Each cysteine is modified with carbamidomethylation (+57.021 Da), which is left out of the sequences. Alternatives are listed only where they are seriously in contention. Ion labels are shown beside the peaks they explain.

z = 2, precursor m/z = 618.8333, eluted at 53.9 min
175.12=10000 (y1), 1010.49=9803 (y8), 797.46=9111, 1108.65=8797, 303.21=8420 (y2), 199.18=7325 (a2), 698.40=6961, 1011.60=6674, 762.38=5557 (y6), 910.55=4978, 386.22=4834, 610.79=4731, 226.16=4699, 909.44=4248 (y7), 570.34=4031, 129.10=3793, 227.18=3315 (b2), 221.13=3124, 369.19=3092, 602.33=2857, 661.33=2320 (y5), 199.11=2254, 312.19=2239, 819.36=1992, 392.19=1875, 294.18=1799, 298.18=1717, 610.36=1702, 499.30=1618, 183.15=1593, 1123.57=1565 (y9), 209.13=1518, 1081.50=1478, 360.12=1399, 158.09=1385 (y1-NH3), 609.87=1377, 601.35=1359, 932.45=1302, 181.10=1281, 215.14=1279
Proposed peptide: ILTFTNEDKR 0.99
Modifications: none | Elemental formula: C54H89N15O18 | Precursor error: +0.8 ppm | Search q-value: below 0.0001 | Taxon: Fusobacterium nucleatum | Precursor neutral mass: 1235.652 Da
Probably co-isolated: KPTIVQAIPNR, 2+, precursor 618.88. Ions: b2 226.16, y3 386.22, y4 499.30, y5 570.34, y6 698.40, y7 797.46, y8 910.55, y9 1011.60, y10 1108.65

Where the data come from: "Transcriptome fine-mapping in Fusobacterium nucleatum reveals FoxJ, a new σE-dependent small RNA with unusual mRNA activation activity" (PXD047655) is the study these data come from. The biological material was derived from Fusobacterium nucleatum subsp. nucleatum ATCC 23726. Recorded for this sample: strain: ATCC 23726; material: cells; genome: NZ_CP028109.1. The protease used was trypsin. MS instrument: Orbitrap Fusion | fragmentation: HCD.